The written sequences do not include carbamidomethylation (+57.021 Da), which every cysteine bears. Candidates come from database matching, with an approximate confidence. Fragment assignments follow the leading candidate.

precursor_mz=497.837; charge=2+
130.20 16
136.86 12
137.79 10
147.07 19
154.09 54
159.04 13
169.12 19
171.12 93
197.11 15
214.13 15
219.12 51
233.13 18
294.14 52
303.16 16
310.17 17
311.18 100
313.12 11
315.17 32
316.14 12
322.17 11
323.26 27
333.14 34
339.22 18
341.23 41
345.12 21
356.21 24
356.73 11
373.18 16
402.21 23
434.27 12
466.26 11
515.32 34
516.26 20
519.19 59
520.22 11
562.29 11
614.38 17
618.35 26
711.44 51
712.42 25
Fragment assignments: {"147.07": "y1+ +K", "303.16": "y3+ +GV", "402.21": "y4+ +V", "515.32": "y5+ +I", "614.38": "y6+ +V", "711.44": "y7+ +P", "356.21": "y7++", "171.12": "b2+ +LG", "712.42": "y7+ M+1"}
Top hit: LGLPVIVGVK, high
Mods: none | Monoisotopic mass: 993.6587 Da | Protein: Pyruvate kinase (Tery_2926, Q110I2) | Protein's organism: Trichodesmium erythraeum | Residues whose order the peaks leave open: L1-G2, G8-V9

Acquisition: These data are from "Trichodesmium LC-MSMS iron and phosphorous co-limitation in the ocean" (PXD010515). The sample was sourced from Trichodesmium erythraeum IMS101. Conditions of this sample: strain: IMS101. For digestion, trypsin was used. Instrument: Orbitrap Fusion. Low-resolution MS/MS; allow 0.5 m/z on fragment masses.